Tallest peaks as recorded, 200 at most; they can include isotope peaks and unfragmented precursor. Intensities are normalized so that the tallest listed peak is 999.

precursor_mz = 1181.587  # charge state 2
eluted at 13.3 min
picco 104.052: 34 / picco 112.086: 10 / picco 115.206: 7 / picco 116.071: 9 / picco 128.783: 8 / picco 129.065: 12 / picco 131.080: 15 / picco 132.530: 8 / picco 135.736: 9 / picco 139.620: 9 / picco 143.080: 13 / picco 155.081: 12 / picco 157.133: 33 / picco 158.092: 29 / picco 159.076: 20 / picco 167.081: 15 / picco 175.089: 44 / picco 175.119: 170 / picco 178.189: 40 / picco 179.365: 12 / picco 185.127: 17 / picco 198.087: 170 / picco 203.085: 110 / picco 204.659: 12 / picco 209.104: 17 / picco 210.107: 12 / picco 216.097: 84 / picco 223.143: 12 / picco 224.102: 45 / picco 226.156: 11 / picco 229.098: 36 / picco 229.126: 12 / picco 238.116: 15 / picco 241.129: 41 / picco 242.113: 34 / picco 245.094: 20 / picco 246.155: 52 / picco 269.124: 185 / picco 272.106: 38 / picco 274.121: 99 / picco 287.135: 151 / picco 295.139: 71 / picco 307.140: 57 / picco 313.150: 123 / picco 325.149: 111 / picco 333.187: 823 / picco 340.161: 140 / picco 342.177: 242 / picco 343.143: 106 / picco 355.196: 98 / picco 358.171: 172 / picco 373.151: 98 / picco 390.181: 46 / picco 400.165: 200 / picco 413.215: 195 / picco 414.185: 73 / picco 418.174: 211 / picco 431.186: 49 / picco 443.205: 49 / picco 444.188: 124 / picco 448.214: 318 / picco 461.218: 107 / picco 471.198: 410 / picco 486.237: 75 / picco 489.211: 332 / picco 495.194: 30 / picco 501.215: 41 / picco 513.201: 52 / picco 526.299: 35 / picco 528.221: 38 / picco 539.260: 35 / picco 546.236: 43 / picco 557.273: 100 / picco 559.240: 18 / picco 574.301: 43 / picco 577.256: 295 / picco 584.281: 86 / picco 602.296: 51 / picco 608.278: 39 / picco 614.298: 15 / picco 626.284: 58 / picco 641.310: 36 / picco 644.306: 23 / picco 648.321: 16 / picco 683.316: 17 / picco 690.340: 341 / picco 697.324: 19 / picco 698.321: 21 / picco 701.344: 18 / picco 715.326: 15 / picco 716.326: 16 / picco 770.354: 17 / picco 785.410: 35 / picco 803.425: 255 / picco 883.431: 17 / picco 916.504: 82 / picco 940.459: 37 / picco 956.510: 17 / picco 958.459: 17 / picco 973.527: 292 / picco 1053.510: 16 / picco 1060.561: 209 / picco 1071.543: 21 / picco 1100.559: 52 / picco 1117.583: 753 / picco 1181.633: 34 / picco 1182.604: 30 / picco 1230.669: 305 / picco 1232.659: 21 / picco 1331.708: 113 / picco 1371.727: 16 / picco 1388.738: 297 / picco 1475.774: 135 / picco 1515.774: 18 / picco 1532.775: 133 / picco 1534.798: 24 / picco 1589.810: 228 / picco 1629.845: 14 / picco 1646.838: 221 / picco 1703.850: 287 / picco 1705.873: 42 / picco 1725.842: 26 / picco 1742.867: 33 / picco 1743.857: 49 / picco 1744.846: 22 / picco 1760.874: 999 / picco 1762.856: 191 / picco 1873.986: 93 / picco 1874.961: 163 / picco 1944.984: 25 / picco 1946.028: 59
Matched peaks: 175.119 [y1 +R] | 246.155 [y2 +A] | 333.187 [y3 +S] | 448.214 [y4 +D] | 577.256 [y5 +E] | 690.340 [y6 +L] | 803.425 [y7 +L] | 916.504 [y8 +L] | 973.527 [y9 +G] | 1060.561 [y10 +S] | 1117.583 [y11 +G] | 1230.669 [y12 +L] | 1331.708 [y13 +T] | 1388.738 [y14 +G] | 1475.774 [y15 +S] | 1532.775 [y16 +G] | 1589.810 [y17 +G] | 1646.838 [y18 +G] | 1703.850 [y19 +G] | 1760.874 [y20 +G] | 1944.984 [y22 +AI] | 129.065 [b2 +AG] | 216.097 [b3 +S] | 287.135 [b4 +A] | 418.174 [b5 +M] | 489.211 [b6 +A] | 602.296 [b7 +I] | 158.092 [y1-NH3] | 229.126 [y2-NH3] | 431.186 [y4-NH3] | 559.240 [y5-H2O] | 785.410 [y7-H2O] | 956.510 [y9-NH3] | 1100.559 [y11-NH3] | 1515.774 [y16-NH3] | 1742.867 [y20-H2O] | 1743.857 [y20-NH3] | 198.087 [b3-H2O] | 269.124 [b4-H2O] | 400.165 [b5-H2O] | 471.198 [b6-H2O] | 584.281 [b7-H2O] | 641.310 [b8-H2O] | 698.321 [b9-H2O] | 390.181 [a5] | 461.218 [a6] | 574.301 [a7] | 131.080 [internal SA-CO] | 157.133 [internal AI-CO] | 159.076 [internal SA] | 175.089 [internal AM-CO] | 185.127 [internal AI] | 203.085 [internal AM] | 274.121 [internal AMA] | 104.052 [imm(M)] | 112.086 [imm(R-NH3)] | 1744.846 [y20-NH3 isotope]
Call: AGSAMAIGGGGGSGTLGSGLLLEDSAR [0.99]
Modified residues: none | Elemental formula: C96H164N30O37S | Calculated monoisotopic mass: 2361.1594 Da | Matched intensity: 72% | Bond coverage: 25 of 26

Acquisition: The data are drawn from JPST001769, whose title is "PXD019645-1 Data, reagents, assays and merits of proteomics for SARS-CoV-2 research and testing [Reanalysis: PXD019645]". enzyme=trypsin. Source instrument: Orbitrap Fusion Lumos.